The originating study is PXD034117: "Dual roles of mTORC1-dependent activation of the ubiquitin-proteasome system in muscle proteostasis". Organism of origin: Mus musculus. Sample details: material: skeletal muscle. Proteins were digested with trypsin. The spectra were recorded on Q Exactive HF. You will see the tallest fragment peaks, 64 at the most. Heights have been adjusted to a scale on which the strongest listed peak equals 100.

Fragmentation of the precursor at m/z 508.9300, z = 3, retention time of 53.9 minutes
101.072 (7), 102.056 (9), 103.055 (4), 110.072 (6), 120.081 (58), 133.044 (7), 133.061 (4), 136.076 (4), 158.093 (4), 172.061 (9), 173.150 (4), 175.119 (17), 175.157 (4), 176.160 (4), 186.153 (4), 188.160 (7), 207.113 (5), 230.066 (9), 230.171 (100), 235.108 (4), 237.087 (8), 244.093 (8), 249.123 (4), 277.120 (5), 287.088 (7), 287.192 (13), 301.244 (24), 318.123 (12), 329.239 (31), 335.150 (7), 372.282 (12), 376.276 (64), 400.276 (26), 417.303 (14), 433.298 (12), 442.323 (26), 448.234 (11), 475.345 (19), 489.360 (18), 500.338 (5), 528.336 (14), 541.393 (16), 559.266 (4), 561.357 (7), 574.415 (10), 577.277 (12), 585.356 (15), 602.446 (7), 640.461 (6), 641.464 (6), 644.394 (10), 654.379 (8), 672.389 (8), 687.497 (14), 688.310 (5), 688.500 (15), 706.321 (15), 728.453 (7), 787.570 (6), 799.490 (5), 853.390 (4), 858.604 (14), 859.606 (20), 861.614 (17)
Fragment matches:
  101.07 immonium Q
  102.06 immonium E
  120.08 immonium F
  133.04 immonium C(cam)
  158.09 y_1-NH3+
  175.12 y_1+
  230.17 tag ion
  287.19 b_1+
  318.12 y_2-NH3+
  335.15 y_2+
  372.28 a_2+
  400.28 b_2+
  448.23 y_3+
  500.34 a_3+
  528.34 b_3+
  559.27 y_4-H2O+
  577.28 y_4+
  585.36 b_4+
  644.39 a_5+
  654.38 b_5-H2O+
  672.39 b_5+
  688.31 y_5-H2O+
  706.32 y_5+
  853.39 y_6+
Suggested sequence: [TMT6plex]-GLQGSFEELC[Carbamidomethyl]R (prob. 0.99)
Matched intensity: 45% | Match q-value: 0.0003 | Protein match: Long-chain-fatty-acid--CoA ligase 1 (Acsl1, P41216) | Protein's organism: Mus musculus | Measured neutral mass: 1523.768 Da